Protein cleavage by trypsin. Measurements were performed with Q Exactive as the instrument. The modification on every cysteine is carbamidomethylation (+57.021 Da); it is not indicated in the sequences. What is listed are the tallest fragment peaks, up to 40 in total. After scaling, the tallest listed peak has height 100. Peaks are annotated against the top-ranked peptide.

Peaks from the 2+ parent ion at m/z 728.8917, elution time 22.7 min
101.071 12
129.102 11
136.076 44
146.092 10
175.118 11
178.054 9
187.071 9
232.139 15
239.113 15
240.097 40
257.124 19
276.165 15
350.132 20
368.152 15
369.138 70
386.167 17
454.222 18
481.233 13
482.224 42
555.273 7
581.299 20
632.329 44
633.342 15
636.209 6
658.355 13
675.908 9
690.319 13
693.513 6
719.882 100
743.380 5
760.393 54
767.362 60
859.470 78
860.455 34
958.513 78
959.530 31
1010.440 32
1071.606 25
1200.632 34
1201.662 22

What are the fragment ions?
mz,ion
101.071,a1
175.118,y1
239.113,b2-H2O
240.097,b2-NH3
257.124,b2
276.165,y2
368.152,b3-H2O
369.138,b3-NH3
386.167,b3
481.233,b4-H2O
482.224,b4-NH3
581.299,b5-NH3
632.329,y6
719.882,p-H2O++
743.380,y7-NH3
760.393,y7
859.470,y8
958.513,y9
1071.606,y10
1200.632,y11

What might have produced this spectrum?
- QQEIVVQGAVETR, 99%

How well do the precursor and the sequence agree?
The error is +0.5 ppm, given a calculated m/z of 728.8914.

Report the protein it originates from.
DNA-directed RNA polymerase subunit beta' (rpoC, P37871), residues 988 to 1000.

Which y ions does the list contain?
y1, y2, y6, y7, y8, y9, y10 and y11.

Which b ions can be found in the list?
b2 and b3.